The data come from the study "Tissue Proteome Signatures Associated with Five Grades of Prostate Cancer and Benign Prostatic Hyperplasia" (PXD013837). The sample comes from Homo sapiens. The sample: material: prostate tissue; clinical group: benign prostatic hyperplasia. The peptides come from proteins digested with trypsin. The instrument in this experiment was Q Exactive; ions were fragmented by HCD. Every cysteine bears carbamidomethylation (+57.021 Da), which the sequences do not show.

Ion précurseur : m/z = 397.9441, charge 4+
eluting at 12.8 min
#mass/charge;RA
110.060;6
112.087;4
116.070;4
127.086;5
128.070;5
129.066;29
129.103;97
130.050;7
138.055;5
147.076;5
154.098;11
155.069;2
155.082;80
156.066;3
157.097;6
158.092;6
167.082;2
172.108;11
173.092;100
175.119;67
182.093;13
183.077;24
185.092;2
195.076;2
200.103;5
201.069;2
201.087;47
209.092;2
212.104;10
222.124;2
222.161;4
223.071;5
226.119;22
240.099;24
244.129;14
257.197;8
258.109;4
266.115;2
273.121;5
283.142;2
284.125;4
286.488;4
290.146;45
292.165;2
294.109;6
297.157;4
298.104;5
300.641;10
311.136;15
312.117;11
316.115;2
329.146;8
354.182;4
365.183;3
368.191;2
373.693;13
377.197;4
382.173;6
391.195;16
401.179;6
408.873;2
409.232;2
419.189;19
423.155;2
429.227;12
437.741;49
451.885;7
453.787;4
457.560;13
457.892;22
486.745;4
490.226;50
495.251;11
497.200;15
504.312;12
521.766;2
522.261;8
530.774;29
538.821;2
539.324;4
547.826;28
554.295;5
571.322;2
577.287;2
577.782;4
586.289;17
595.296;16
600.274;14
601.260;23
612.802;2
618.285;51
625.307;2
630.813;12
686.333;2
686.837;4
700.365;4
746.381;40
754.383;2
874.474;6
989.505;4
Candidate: AEQAEADKKQAEDR
Reliability: very strong
Molecular formula: C63H105N21O27; Share of listed intensity explained: 60%; Bond coverage: 12 of 13; Taxon: Homo sapiens; Precursor neutral mass: 1587.747 Da; Residues the ladder does not order: A1-E2
Assignments: 175.119 (y(1)) | 290.146 (y(2)) | 419.189 (y(3)) | 490.226 (y(4)) | 618.285 (y(5)) | 746.381 (y(6)) | 373.693 (y(6)^2+) | 874.474 (y(7)) | 437.741 (y(7)^2+) | 292.165 (y(7)^3+) | 989.505 (y(8)) | 495.251 (y(8)^2+) | 530.774 (y(9)^2+) | 354.182 (y(9)^3+) | 595.296 (y(10)^2+) | 630.813 (y(11)^2+) | 201.087 (b(2)) | 329.146 (b(3)) | 158.092 (y(1)-NH3) | 273.121 (y(2)-NH3) | 401.179 (y(3)-H2O) | 601.260 (y(5)-NH3) | 300.641 (y(5)-H2O^2+) | 365.183 (y(6)-NH3^2+) | 429.227 (y(7)-NH3^2+) | 486.745 (y(8)-NH3^2+) | 521.766 (y(9)-H2O^2+) | 522.261 (y(9)-NH3^2+) | 586.289 (y(10)-H2O^2+) | 686.333 (y(12)-NH3^2+) | 183.077 (b(2)-H2O) | 311.136 (b(3)-H2O) | 312.117 (b(3)-NH3) | 382.173 (b(4)-H2O) | 173.092 (a(2)) | 172.108 (internal QA-CO) | 200.103 (internal QA) | 240.099 (internal EQ-H2O) | 244.129 (internal DK) | 257.197 (internal KK) | 258.109 (internal EQ) | 298.104 (internal EAD-H2O) | 316.115 (internal EAD) | 112.087 (Imm-R-NH3)